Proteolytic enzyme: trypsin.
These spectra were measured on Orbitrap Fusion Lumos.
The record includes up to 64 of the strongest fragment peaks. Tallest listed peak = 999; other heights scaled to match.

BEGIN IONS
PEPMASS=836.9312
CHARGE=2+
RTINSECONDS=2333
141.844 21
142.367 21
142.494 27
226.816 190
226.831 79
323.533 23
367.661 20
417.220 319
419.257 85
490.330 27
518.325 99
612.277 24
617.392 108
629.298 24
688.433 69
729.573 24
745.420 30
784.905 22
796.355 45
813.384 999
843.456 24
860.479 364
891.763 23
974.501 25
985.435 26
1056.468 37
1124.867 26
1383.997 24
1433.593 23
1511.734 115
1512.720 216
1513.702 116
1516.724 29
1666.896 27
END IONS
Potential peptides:
1) [TMTpro]-NVVAGDPSPDGQGR: confident
Mods: a TMTpro tag on the N-terminus
Calculated monoisotopic mass: 1671.8501 Da
Error: -1.3 ppm
Cleavages seen: 7 of 13
Measured neutral mass: 1671.848 Da
Residues the ladder does not order: G5-D6, P7-S8, P9-D10, G11-R14
Marked peaks:
417.22  y4+
419.26  b1+
490.33  a2+
518.33  b2+
612.28  y6-NH3+
617.39  b3+
629.30  y6+
688.43  b4+
796.36  y8-NH3+
813.38  y8+
843.46  b6-NH3+
860.48  b6+
985.44  y10+
1056.47  y11+